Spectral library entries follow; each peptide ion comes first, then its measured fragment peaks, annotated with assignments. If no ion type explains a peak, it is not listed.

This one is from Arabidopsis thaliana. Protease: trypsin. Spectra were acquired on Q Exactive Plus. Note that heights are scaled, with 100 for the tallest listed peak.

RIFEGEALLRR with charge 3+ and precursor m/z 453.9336
102.055 [44] = immonium E
112.087 [30] = immonium R-NH3
120.081 [100] = immonium F
157.108 [14] = y1-H2O
158.092 [12] = y1-NH3
175.119 [96] = y1
253.167 [14] = b2-NH3
314.716 [93] = y5++
407.751 [37] = y7++
417.261 [17] = b3
427.278 [39] = y3-NH3
448.260 [32] = parent-NH3+++
540.362 [25] = y4-NH3
545.804 [24] = y9++
546.304 [46] = b4
593.342 [32] = b10++
602.346 [72] = y10++
603.323 [35] = b5
704.372 [18] = a6
732.367 [65] = b6
803.404 [26] = b7
Estimated confidence: confident, 99%

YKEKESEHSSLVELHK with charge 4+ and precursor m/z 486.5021
136.076 [100] = immonium Y
147.113 [46] = y1
266.160 [22] = y2-H2O
284.172 [60] = y2
292.165 [26] = b2
313.188 [27] = y5++
397.256 [33] = y3
508.286 [32] = y4-H2O
516.246 [24] = b8++
526.298 [82] = y4
559.759 [22] = b9++
594.271 [65] = b10-H2O++
603.280 [54] = b10++
625.369 [45] = y5
650.812 [37] = b11-H2O++
659.813 [39] = b11++
Estimated confidence: confident, 99%

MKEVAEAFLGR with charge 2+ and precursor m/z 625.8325
102.055 [39] = immonium E
104.053 [54] = immonium M
120.081 [89] = immonium F
158.092 [52] = y1-NH3
175.119 [53] = y1
260.142 [40] = b2
389.187 [31] = b3
563.327 [25] = y5
692.370 [28] = y6
763.406 [59] = y7
862.474 [47] = y8
991.522 [100] = y9
Estimated confidence: confident, 99%

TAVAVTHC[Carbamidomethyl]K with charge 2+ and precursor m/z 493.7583
72.082 [56] = immonium V
74.061 [15] = a1
84.081 [11] = immonium K-NH3
110.072 [7] = immonium H
129.103 [15] = y1-H2O
143.118 [19] = int. AV-CO
145.097 [65] = a2
147.113 [6] = y1
171.113 [14] = int. AV
173.092 [100] = b2
242.151 [3] = int. AVA
254.149 [3] = b3-H2O
270.182 [2] = int. VAV
272.160 [27] = b3
298.098 [5] = int. HC[Carbamidomethyl]
307.144 [17] = y2
325.188 [3] = b4-H2O
338.184 [4] = int. VTH
343.197 [10] = b4
358.181 [10] = y6++
399.147 [3] = int. THC[Carbamidomethyl]
407.716 [22] = y7++
443.235 [3] = y8++
444.203 [13] = y3
545.251 [28] = y4
626.304 [4] = y5-H2O
644.318 [35] = y5
697.342 [3] = y6-H2O
715.356 [62] = y6
814.422 [33] = y7
Estimated confidence: confident, 99%

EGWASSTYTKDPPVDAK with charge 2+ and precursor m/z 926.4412
129.102 [16] = y1-H2O
147.113 [9] = y1
159.092 [20] = immonium W
200.138 [5] = y2-H2O
218.150 [18] = y2
333.175 [6] = y3
355.140 [10] = b3-H2O
373.152 [11] = b3
409.209 [5] = int. DPPV
444.186 [5] = b4
513.209 [5] = b5-H2O
529.303 [7] = y5
608.340 [4] = y6-H2O
626.351 [100] = y6
704.850 [4] = y13++
740.372 [5] = y14++
833.415 [4] = y15++
869.478 [5] = y8
917.438 [8] = parent-H2O++
970.523 [8] = y9
1208.526 [9] = b11-H2O
1226.536 [36] = b11
1321.672 [7] = y12
1408.685 [11] = y13
1479.747 [5] = y14
1634.730 [5] = b15
Estimated confidence: confident, 99%